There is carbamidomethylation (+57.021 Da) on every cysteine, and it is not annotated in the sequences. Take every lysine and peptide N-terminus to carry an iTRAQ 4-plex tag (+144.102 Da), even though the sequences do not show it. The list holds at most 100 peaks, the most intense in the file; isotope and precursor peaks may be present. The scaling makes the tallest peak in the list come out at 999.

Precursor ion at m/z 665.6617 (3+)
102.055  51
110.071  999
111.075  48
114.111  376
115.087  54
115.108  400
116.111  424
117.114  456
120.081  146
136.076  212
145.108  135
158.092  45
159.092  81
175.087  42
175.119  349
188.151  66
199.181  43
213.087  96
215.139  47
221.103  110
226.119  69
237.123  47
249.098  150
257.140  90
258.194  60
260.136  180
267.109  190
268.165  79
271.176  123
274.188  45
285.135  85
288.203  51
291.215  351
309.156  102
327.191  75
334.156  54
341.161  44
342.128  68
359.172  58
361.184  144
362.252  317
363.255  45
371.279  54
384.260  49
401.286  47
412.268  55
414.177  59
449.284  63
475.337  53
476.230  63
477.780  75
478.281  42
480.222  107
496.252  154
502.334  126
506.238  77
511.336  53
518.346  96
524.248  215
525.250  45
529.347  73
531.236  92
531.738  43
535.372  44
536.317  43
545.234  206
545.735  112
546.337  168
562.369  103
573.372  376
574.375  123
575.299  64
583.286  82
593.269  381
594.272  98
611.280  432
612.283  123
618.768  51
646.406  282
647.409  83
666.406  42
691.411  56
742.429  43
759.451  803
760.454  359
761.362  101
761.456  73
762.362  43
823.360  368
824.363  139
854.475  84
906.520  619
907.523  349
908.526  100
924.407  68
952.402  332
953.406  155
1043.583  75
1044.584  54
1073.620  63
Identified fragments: 175.12 = y1; 288.20 = y2; 401.29 = y3; 502.33 = y4; 573.37 = y5; 759.45 = y6; 906.52 = y7; 1043.58 = y8; 260.14 = b1; 361.18 = b2; 524.25 = b3; 611.28 = b4; 823.36 = b6; 952.40 = b7; 545.23 = b8++; 618.77 = b9++; 158.09 = y1-NH3; 271.18 = y2-NH3; 384.26 = y3-NH3; 742.43 = y6-NH3; 506.24 = b3-H2O; 593.27 = b4-H2O; 496.25 = a3; 583.29 = a4; 924.41 = a7; 213.09 = internal PD; 215.14 = internal TL; 249.10 = internal EH-H2O; 257.14 = internal HF-CO; 267.11 = internal EH; 285.14 = internal HF; 334.16 = internal FW; 341.16 = internal WAT-H2O; 342.13 = internal PDE; 359.17 = internal WAT; 414.18 = internal EHF; 102.06 = imm E; 110.07 = imm H; 120.08 = imm F; 136.08 = imm Y; 159.09 = imm W; 145.11 = tag ion; 114.11 = tag reporter; 115.11 = tag reporter; 116.11 = tag reporter; 117.11 = tag reporter; 111.08 = imm H 13C; 525.25 = b3 13C; 545.74 = b8++ 13C; 574.38 = y5 13C; 594.27 = b4-H2O 13C; 612.28 = b4 13C; 760.45 = y6 13C; 761.46 = y6 13C2; 824.36 = b6 13C; 907.52 = y7 13C; 908.53 = y7 13C2; 953.41 = b7 13C; 1044.58 = y8 13C
Suggested sequence: DTYSPDEHFWATLIR
Estimated confidence: 99%
Mods: only the fixed ones
Monoisotopic mass: 1993.9656 Da
Precursor mass error: -1.2 ppm
Matched intensity: 76%
Bonds covered: 13 of 14
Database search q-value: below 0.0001
From protein: Beta-1,3-galactosyl-O-glycosyl-glycoprotein beta-1,6-N-acetylglucosaminyltransferase 4 (Gcnt4, E9Q649)
Protein positions: 331-345
Taxon: Mus musculus
Neutral mass: 1993.963 Da
Residues the ladder does not order: P5-D6

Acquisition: The analysed material came from Mus musculus. Conditions of this sample: material: sperm; itraq mix: Cmtm4 knockout and wild type. Enzyme used for proteolysis: trypsin. What were the spectra measured on? Q Exactive.